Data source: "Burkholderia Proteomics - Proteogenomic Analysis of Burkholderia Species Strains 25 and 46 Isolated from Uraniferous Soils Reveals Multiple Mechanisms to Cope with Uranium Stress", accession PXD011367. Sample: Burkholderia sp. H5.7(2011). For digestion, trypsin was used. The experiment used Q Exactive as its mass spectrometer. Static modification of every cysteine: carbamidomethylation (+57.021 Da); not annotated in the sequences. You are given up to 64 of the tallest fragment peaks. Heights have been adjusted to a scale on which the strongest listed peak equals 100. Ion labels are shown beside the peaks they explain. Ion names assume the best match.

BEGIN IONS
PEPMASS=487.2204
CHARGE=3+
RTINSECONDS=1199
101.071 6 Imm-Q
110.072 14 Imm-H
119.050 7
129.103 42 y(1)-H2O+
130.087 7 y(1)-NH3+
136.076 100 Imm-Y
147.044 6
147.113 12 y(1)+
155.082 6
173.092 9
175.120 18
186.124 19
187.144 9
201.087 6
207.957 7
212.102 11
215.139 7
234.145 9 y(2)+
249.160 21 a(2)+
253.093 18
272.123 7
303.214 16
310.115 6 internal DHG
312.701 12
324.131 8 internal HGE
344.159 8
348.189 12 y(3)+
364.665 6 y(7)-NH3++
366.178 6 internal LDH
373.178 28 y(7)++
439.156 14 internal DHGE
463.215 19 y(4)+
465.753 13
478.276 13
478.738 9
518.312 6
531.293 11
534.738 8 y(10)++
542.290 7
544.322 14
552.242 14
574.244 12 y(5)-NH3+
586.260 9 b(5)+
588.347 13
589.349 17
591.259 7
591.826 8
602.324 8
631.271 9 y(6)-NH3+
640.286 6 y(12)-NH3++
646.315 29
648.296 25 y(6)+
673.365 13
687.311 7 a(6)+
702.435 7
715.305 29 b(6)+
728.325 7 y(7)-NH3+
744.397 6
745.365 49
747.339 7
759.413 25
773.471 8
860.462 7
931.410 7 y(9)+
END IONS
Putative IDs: {"YLDHGEPGQDNSK": "99%"}
Modified residues: none
Calculated mass: 1458.6375 Da
Share of listed intensity explained: 48%
Backbone bonds with an ion: 9 of 12
Neutral mass: 1458.639 Da